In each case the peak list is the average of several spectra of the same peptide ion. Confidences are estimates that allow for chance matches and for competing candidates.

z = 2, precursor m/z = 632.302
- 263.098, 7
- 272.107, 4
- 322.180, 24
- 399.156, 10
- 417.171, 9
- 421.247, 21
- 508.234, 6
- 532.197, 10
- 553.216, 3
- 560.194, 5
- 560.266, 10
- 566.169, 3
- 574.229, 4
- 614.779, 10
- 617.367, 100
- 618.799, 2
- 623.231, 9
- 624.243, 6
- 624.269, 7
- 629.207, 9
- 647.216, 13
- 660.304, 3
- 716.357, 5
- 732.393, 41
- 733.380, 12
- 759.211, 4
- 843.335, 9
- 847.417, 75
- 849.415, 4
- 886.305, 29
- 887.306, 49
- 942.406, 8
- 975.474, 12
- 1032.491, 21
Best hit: SGSGQDDPVVFR (very strong, 99%)
Modified residues: none; Explained intensity: 69%; Order taken from the database: S1-G2, P8-V9, F11-R12
Fragment assignments:
322.180: y2
399.156: b5-18
417.171: b5
421.247: y3
508.234: y9-17(2+)
532.197: b6
560.266: y10(2+)
617.367: y5
629.207: b7-18
647.216: b7
732.393: y6
843.335: b9
847.417: y7
942.406: b10
975.474: y8
1032.491: y9

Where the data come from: Material from Zea mays was analysed. Ion dissociation was performed by CID.